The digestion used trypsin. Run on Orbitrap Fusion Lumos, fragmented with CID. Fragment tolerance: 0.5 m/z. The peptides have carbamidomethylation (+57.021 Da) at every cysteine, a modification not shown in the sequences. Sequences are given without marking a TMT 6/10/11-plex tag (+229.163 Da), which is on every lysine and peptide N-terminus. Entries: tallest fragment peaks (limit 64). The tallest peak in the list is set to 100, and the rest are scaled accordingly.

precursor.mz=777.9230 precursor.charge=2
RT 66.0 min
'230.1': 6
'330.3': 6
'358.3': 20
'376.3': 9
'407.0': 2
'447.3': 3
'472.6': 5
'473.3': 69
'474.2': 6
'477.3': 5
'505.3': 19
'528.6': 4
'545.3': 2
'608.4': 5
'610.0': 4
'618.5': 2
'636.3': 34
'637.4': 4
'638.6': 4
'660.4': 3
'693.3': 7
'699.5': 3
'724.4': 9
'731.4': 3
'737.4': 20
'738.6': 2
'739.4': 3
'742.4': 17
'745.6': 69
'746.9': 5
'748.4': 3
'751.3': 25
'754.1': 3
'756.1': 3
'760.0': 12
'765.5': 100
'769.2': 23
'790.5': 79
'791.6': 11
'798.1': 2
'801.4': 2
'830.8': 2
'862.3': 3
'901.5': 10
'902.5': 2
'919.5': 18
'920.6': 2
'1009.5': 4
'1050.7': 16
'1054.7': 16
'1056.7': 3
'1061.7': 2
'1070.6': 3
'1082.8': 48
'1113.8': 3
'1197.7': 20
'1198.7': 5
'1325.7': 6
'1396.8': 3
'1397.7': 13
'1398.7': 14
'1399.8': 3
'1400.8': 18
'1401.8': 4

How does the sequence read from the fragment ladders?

Neutral precursor mass: 1553.831 Da, from m/z 777.9230 at charge 2+.

y series (read from the C-terminus; start 19.018, water plus a proton):
y1 376.3: +357.3 = K(+229.16)
y2 473.3: +97.0 = P
y? 790.5: +317.2 = a gap consistent with M + W
y? 919.5: +129.0 = E
y? 1050.7: +131.2 = M
y? 1197.7: +147.0 = F
Mass difference, last y ion to MH+: 357.1 = Q with the terminal +229.16

b series, N-terminal end first, starting from the mass of a proton (1.007):
b1 358.3: +357.3 = Q with the terminal +229.16
b2 505.3: +147.0 = F
b4 765.5: +260.2 = a gap consistent with E + M, or F + L/I, or L/I + M(+15.99), or P + Y
b5 862.3: +96.8 = P

Joining the ladders at b 862.3 and y 473.3: 220.2 = a gap consistent with G + Y

Partial sequence: QFMEP[gap 220.2]PK.

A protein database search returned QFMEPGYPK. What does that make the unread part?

GY accounts for the 220.2 gap (calc. 220.085).
Total: 1553.832 Da calculated, 1553.831 Da from the precursor.

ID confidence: firm, 99%
Labelled peaks: 765.5 b4, 790.5 y5, 473.3 y2, 636.3 b3 or y3, 769.2 parent-H2O 2+, 1197.7 y8, 358.3 b1, 737.4 a4, 505.3 b2, 919.5 y6, 1050.7 y7, 791.6 y5 13C, 901.5 b6-H2O or y6-H2O, 376.3 y1, 474.2 y2 13C, 330.3 a1, 1198.7 y8 13C, 608.4 a3, 477.3 a2, 748.4 b4-NH3, 862.3 b5, 920.6 y6 13C